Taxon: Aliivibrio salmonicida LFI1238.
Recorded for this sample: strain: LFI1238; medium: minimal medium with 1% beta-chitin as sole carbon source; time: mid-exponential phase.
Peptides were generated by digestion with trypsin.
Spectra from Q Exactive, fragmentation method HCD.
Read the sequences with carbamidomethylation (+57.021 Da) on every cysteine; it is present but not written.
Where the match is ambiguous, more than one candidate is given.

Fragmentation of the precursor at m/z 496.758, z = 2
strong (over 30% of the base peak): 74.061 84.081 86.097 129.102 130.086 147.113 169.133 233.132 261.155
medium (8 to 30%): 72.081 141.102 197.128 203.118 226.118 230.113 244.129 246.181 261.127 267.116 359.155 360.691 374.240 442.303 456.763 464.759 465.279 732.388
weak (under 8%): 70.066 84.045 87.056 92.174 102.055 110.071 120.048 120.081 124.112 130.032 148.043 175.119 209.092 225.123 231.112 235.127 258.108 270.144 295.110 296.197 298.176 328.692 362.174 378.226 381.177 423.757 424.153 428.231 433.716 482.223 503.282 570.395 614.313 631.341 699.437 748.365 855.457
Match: M(ox)ITQEINK [near certain, 99%]
Molecular formula: C41H73N11O15S
Matched intensity: 63%
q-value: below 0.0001
Protein match: Ferritin (ftnA, B6EGR6)
Species: Aliivibrio salmonicida
Assignments: 74.061 Imm-T, 84.045 Imm-E-H2O, 84.081 Imm-K-NH3, 86.097 Imm-L/I, 87.056 Imm-N, 102.055 Imm-E, 120.048 a1, 129.102 y1-H2O, 130.086 y1-NH3, 147.113 y1, 197.128 b2-CH4SO, 233.132 a2, 244.129 y2-NH3, 261.127 b2, 261.155 y2, 298.176 b3-CH4SO, 359.155 internal TQE, 362.174 b3, 374.240 y3, 464.759 parent-CH4SO²⁺, 503.282 y4, 614.313 y5-NH3, 631.341 y5, 732.388 y6
Another precursor seems to contribute: M(ox)FEKPVVK (2+, m/z 497.28): 246.181 y2, 295.110 b2, 424.153 b3, 442.303 y4, 570.395 y5, 699.437 y6, 748.365 b6